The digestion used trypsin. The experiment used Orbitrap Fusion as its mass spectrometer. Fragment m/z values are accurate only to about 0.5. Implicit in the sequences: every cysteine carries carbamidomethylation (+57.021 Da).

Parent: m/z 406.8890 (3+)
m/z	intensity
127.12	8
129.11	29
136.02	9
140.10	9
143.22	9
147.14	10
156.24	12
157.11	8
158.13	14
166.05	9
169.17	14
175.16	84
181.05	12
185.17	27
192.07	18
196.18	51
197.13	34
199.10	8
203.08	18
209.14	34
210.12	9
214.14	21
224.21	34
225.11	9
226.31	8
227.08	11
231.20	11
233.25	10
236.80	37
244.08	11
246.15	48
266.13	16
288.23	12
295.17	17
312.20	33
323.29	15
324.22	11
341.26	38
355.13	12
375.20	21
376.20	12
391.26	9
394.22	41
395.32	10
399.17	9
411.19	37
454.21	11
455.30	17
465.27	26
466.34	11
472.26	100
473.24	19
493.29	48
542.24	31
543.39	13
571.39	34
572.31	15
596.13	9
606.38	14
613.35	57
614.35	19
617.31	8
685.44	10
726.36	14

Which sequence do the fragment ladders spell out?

Precursor m/z 406.8890 at 3+ works out to 1217.645 Da neutral mass.

The y ladder begins at 19.018 (water plus a proton) and is read from the C-terminus:
y1 175.16: +156.14 = R
y2 312.20: +137.04 = H
y3 411.19: +98.99 = V
y4 542.24: +131.05 = M
y5 613.35: +71.11 = A
y6 726.36: +113.01 = L/I
Beyond the last y ion, up to the whole peptide (MH+): 492.29 = a stretch that the mass alone does not identify

Beginning at a proton (1.007), read the b ions from the N-terminus:
b2 209.14: +208.13 = a gap consistent with A + H
b3 266.13: +56.99 = G
b? 394.22: +128.09 = a gap consistent with K/Q, or A + G
b? 493.29: +99.07 = V
b? 606.38: +113.09 = L/I

Putting the steps together: [208.13]G[128.09]VLAMVHR. This is not a full sequence. L is written for L/I.

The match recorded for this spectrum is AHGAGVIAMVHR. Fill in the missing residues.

AH accounts for the 208.13 gap (calc. 208.096).
AG accounts for the 128.09 gap (calc. 128.059).
Calculated mass 1217.645 Da; observed 1217.645 Da.

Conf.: confident
Labelled peaks: 175.16 (y1 +R); 312.20 (y2 +H); 411.19 (y3 +V); 542.24 (y4 +M); 613.35 (y5 +A); 726.36 (y6 +I); 209.14 (b2 +AH); 266.13 (b3 +G); 169.17 (b4^2 +A); 394.22 (b5 +G); 493.29 (b6 +V); 606.38 (b7 +I); 454.21 (b10^2 +AMV); 158.13 (y1-17); 395.32 (b5+i); 543.39 (y4+i); 614.35 (y5+i)